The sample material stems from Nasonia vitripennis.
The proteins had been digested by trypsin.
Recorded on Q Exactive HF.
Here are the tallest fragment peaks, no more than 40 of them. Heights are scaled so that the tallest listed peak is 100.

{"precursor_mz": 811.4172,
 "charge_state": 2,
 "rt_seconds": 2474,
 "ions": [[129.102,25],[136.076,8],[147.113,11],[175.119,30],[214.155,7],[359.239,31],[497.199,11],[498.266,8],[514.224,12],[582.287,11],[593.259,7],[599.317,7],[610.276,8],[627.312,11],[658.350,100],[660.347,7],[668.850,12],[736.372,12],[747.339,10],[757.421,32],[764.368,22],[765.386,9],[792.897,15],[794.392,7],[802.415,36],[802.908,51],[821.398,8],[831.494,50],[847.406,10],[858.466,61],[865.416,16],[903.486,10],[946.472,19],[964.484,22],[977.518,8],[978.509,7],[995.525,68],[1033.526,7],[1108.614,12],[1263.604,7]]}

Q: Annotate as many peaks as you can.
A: 175.119 y1 +R | 359.239 y3 +AL | 658.350 y6 +PSD | 757.421 y7 +V | 858.466 y8 +T | 995.525 y9 +H | 498.266 y9++ | 1108.614 y10 +L | 668.850 y12++ +NN | 514.224 b5 | 627.312 b6 +L | 764.368 b7 +H | 865.416 b8 +T | 964.484 b9 +V | 1263.604 b12 +PSD | 977.518 y9-H2O | 497.199 b5-NH3 | 610.276 b6-NH3 | 747.339 b7-NH3 | 847.406 b8-H2O | 946.472 b9-H2O | 599.317 a6 | 736.372 a7 | 802.415 parent-H2O++ | 802.908 parent-NH3++

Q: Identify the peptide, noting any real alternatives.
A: LGDNNLHTVPSDALR
Confidence: 99%

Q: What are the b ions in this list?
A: b5, b6, b7, b8, b9 and b12.

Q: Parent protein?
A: Uncharacterized protein (A0A7M7Q3I8), residues 301 to 315; the same sequence is also encoded elsewhere (other genes: 8).

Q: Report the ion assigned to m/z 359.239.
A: Ion y3 is the peak at m/z 359.239: the last 3 residues (ALR), charge 1+.

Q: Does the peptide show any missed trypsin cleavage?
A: None.